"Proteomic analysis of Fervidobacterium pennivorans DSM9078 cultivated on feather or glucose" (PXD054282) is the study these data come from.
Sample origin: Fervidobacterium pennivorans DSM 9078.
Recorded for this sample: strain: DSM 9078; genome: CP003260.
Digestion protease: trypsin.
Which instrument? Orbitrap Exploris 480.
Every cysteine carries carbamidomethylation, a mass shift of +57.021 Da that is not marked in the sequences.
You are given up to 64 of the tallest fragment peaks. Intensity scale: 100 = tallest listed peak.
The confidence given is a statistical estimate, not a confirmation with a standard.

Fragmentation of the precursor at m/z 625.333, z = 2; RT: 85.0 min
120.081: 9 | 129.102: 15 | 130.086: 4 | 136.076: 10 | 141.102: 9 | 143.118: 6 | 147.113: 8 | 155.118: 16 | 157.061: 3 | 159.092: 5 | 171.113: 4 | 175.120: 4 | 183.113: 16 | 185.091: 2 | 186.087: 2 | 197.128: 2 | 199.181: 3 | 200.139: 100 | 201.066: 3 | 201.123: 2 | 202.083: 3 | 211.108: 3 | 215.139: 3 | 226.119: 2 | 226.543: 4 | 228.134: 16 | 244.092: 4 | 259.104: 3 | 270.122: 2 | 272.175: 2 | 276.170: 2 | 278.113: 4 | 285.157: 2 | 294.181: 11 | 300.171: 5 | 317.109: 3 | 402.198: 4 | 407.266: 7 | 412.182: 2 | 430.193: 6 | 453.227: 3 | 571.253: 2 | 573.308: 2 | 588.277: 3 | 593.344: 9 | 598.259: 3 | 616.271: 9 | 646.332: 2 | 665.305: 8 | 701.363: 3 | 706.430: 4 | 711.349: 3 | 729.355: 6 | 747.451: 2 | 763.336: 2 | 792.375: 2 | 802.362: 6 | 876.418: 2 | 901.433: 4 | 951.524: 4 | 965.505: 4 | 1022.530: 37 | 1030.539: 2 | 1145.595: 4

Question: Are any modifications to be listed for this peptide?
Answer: Modifications to report: none.

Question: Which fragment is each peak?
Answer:
147.113,y_1 +K
294.181,y_2 +F
407.266,y_3 +I
593.344,y_4 +W
706.430,y_5 +I
965.505,y_8 +GSD
1022.530,y_9 +G
228.134,b_2 +NI
285.157,b_3 +G
129.102,y_1-H2O
130.086,y_1-NH3
276.170,y_2-H2O
211.108,b_2-NH3
412.182,b_5-NH3
200.139,a_2
143.118,internal IG-CO
171.113,internal IG
202.083,internal GGS
272.175,internal IW-CO
300.171,internal IW
317.109,internal GGSD
120.081,F immonium
159.092,W immonium

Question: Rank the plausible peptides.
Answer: NIGGSDIWIFK (99%)

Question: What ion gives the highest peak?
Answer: You are looking at a_2 at m/z 200.139, which corresponds to the first 2 residues (NI), charge 1+, minus CO.